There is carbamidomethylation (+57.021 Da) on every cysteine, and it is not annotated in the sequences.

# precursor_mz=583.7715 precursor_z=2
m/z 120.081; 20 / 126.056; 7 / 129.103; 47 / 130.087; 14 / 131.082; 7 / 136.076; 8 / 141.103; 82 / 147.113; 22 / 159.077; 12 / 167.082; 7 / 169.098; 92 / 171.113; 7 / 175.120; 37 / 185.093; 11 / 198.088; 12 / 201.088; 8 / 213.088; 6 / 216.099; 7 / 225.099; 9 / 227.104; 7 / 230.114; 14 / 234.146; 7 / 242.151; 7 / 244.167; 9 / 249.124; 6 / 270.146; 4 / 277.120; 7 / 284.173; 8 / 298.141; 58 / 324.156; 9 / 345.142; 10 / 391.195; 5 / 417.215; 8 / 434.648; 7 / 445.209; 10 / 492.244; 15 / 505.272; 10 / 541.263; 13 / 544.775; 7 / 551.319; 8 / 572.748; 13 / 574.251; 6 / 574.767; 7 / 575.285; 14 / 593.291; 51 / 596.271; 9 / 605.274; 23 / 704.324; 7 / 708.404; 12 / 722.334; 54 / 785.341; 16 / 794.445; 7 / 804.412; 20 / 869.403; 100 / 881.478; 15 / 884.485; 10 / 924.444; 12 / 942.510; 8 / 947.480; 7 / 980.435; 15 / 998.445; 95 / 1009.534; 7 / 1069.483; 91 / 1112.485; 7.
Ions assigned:
y(1) +R: 175.120
y(3) +SE: 391.195
y(4) +T: 492.244
y(5) +T: 593.291
y(6) +E: 722.334
y(7) +F: 869.403
y(8) +E: 998.445
y(9) +A: 1069.483
b(2) +PA: 169.098
b(3) +E: 298.141
b(4) +F: 445.209
b(5) +E: 574.251
y(5)-H2O: 575.285
y(6)-H2O: 704.324
y(8)-H2O: 980.435
a(2): 141.103
a(3): 270.146
a(4): 417.215
parent-H2O++: 574.767
internal AE: 201.088
internal EF-CO: 249.124
internal EF: 277.120
immonium F: 120.081
Peptide call: PAEFETTSER
Reliability: very high, 99%
Close rivals: nothing close
Chemical formula: C49H75N13O20
Cleavages seen: 8 of 9
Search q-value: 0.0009
Protein's organism: Homo sapiens
Order not shown by the fragments: S8-E9

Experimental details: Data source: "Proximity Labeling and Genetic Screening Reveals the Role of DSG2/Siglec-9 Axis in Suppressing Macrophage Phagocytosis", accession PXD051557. Species of origin: Homo sapiens. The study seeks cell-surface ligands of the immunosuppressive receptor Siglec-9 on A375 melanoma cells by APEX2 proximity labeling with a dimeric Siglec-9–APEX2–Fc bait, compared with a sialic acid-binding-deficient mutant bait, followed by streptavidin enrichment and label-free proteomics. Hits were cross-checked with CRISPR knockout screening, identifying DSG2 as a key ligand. A375 cells labeled with Siglec-9-APEX2-Fc or mutant bait (biotin-phenol/H2O2), lysed, biotinylated proteins enriched on streptavidin beads, on-bead trypsin digestion, C18 StageTip desalting; label-free LC-MS/MS on Q Exactive. The peptides result from digestion with trypsin. Run on Q Exactive, fragmented with HCD.